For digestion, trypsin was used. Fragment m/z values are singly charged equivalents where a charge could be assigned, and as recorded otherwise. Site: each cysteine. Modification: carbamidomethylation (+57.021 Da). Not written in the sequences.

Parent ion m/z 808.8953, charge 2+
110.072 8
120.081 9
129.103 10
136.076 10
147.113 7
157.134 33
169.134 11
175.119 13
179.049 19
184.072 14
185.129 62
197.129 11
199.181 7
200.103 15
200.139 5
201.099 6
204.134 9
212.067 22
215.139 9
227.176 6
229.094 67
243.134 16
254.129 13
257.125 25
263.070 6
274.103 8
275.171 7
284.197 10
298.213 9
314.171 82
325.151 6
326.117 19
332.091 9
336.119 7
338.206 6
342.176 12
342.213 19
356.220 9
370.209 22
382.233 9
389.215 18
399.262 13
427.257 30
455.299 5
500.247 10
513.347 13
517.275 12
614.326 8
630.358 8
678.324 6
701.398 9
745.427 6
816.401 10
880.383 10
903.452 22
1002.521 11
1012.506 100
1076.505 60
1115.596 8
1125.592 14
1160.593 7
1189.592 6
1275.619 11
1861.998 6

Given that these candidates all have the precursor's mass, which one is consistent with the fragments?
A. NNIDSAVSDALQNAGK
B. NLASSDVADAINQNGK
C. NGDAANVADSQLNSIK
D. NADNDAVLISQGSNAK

A, peptide NNIDSAVSDALQNAGK. Matches among the b and y ions: 13 for A, 2 for B, 1 for C and 1 for D.

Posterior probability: 99%
Annotated peaks:
mz,ion
129.103,y1-H2O
147.113,y1
201.099,a2
204.134,y2
212.067,b2-NH3
229.094,b2
274.103,internal DSA
275.171,y3
325.151,b3-NH3
342.176,b3
389.215,y4
500.247,y5-NH3
517.275,y5
630.358,y6
701.398,y7
903.452,y9
1002.521,y10
1160.593,y12
1275.619,y13